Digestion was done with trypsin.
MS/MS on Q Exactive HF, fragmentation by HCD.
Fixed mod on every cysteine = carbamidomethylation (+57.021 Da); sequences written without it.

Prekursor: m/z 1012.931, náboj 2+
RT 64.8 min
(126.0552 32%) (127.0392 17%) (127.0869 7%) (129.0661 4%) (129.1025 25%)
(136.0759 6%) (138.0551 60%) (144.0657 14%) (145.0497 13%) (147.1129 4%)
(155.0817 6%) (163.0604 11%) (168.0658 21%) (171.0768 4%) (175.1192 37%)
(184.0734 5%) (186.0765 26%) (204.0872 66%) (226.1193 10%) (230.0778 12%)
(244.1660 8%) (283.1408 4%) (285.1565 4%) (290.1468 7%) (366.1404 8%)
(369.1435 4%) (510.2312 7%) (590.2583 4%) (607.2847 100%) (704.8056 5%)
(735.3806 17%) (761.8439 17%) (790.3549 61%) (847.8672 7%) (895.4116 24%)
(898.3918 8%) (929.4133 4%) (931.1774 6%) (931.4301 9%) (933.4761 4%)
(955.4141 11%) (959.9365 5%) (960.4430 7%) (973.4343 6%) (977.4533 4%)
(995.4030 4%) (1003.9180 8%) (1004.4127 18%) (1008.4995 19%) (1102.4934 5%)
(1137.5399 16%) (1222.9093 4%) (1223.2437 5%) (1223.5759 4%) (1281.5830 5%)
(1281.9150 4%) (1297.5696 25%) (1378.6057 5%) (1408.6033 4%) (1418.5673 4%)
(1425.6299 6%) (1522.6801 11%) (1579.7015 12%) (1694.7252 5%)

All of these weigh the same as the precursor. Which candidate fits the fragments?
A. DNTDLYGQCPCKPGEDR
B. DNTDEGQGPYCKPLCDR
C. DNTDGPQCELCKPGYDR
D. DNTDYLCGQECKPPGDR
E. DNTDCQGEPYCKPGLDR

DNTDGPQCELCKPGYDR, labeled C.

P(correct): 99%
Peaks accounted for: 607.2847 is y5 | 790.3549 is y13++ | 175.1192 is y1 | 1297.5696 is y10 | 895.4116 is y7 | 1008.4995 is y8 | 1004.4127 is p-NH3++ | 761.8439 is y12++ | 735.3806 is y6 | 1137.5399 is y9 | 1579.7015 is y13 | 230.0778 is b2 | 955.4141 is y16++ | 1522.6801 is y12 | 226.1193 is internal PQ | 898.3918 is y15++ | 1003.9180 is p-H2O++ | 847.8672 is y14++ | 510.2312 is y4 | 290.1468 is y2 | 127.0869 is internal GP-CO | 1425.6299 is y11 | 155.0817 is internal GP | 136.0759 is immonium Y | 1694.7252 is y14 | 704.8056 is y11-NH3++ | 283.1408 is internal GPQ | 1408.6033 is y11-NH3 | 590.2583 is y5-NH3 | 1418.5673 is b12